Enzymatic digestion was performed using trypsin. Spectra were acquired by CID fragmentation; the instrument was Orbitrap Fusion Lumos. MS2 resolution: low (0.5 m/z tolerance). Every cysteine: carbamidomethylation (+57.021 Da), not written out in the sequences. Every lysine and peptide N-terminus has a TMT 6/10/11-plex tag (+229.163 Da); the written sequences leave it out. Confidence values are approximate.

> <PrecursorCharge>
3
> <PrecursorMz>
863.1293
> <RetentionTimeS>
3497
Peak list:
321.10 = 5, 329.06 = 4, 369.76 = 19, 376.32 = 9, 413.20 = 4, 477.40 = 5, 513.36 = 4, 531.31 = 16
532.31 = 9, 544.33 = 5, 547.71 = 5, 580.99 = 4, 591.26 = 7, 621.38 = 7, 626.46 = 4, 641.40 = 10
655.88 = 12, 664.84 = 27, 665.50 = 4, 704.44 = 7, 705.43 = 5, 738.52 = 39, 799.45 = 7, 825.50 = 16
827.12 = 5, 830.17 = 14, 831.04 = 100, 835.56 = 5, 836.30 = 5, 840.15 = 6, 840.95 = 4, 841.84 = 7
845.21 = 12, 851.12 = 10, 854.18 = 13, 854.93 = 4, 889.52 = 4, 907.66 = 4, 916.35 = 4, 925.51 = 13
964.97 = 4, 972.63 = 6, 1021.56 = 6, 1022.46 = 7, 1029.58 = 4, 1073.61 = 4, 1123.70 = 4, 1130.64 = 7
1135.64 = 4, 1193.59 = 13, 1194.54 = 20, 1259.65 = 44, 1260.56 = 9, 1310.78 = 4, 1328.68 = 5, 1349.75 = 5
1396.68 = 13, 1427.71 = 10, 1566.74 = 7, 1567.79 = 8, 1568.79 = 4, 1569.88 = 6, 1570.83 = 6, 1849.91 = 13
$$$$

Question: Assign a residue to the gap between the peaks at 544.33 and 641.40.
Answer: Gap 97.07: proline (P), residue mass 97.05.

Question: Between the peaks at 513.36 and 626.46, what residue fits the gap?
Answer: The gap amounts to 113.10; the matching residue is leucine or isoleucine (L/I) at residue mass 113.08.

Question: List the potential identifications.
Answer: {"SPVLSNTTTEPASTM[Oxidation]SPPPAK": "very high"}

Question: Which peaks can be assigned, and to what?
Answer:
y1: 376.32
y3: 544.33
y4: 641.40
y5: 738.52
y5(2+): 369.76
y6: 825.50
y6(2+): 413.20
y8: 1073.61
y9(2+): 580.99
y11: 1328.68
y11(2+): 664.84
y14(2+): 830.17
b3: 513.36
b4: 626.46
b8: 1029.58
b9: 1130.64
b10: 1259.65
b12: 1427.71
b16: 1849.91
b16(2+): 925.51
b18(2+): 1022.46
y11-H2O: 1310.78
y11-H2O(2+): 655.88
b10-H2O(2+): 621.38
b17-H2O(2+): 964.97
b10 iso1: 1260.56

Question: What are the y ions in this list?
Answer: y1, y3, y4, y5, y6, y8, y9, y11 and y14.

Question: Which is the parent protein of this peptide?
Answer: Ubiquitin carboxyl-terminal hydrolase 36 (USP36, Q9P275), residues 667 to 687.